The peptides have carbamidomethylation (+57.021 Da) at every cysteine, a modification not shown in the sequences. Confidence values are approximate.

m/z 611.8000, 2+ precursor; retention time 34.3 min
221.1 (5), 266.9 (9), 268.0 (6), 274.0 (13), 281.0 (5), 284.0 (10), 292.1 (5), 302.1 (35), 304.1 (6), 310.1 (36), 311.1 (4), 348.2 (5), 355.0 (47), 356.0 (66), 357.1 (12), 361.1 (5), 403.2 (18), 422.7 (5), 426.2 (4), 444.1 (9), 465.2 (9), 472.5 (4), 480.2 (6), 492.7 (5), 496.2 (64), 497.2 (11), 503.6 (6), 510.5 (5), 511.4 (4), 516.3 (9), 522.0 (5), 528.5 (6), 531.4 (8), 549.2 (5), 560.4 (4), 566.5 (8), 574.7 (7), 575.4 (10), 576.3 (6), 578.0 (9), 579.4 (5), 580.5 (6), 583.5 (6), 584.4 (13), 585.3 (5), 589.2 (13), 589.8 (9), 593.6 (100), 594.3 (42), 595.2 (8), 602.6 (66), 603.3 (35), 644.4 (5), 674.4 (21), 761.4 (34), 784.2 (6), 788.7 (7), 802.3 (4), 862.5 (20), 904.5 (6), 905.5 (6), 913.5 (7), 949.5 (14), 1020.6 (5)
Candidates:
1. SDASTSASIVER | 0.99
Modifications: none | Monoisotopic mass: 1221.5837 Da | Error: +1.4 ppm | Bond coverage: 8 of 11 | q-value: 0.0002 | Organism: Bacillus subtilis | Observed mass: 1221.585 Da
Fragment annotation:
221.1 5 ?
266.9 9 ?
268.0 6 ?
274.0 13 b3
281.0 5 ?
284.0 10 ?
292.1 5 ?
302.1 35 ?
304.1 6 y2
310.1 36 ?
311.1 4 ?
348.2 5 ?
355.0 47 ?
356.0 66 ?
357.1 12 ?
361.1 5 b4
403.2 18 y3
422.7 5 ?
426.2 4 ?
444.1 9 b5-H2O
465.2 9 ?
472.5 4 ?
480.2 6 ?
492.7 5 ?
496.2 64 ?
497.2 11 ?
503.6 6 ?
510.5 5 ?
511.4 4 ?
516.3 9 y4
522.0 5 ?
528.5 6 ?
531.4 8 ?
549.2 5 b6
560.4 4 ?
566.5 8 ?
574.7 7 ?
575.4 10 ?
576.3 6 ?
578.0 9 ?
579.4 5 ?
580.5 6 ?
583.5 6 ?
584.4 13 ?
585.3 5 ?
589.2 13 ?
589.8 9 ?
593.6 100 ?
594.3 42 ?
595.2 8 ?
602.6 66 precursor-H2O²⁺
603.3 35 ?
644.4 5 ?
674.4 21 y6
761.4 34 y7
784.2 6 ?
788.7 7 ?
802.3 4 b9-H2O
862.5 20 y8
904.5 6 ?
905.5 6 ?
913.5 7 ?
949.5 14 y9
1020.6 5 y10

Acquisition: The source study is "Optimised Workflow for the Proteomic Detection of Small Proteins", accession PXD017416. The analysed material came from Bacillus subtilis subsp. subtilis str. 168. Sample conditions: strain: 168 trp+; material: cells; extract: trypsin digest; method: LTQ Orbitrap Elite, CID. The peptides result from digestion with trypsin. How were the ions fragmented? By CID. Fragment masses are of low resolution, good to about 0.5 m/z.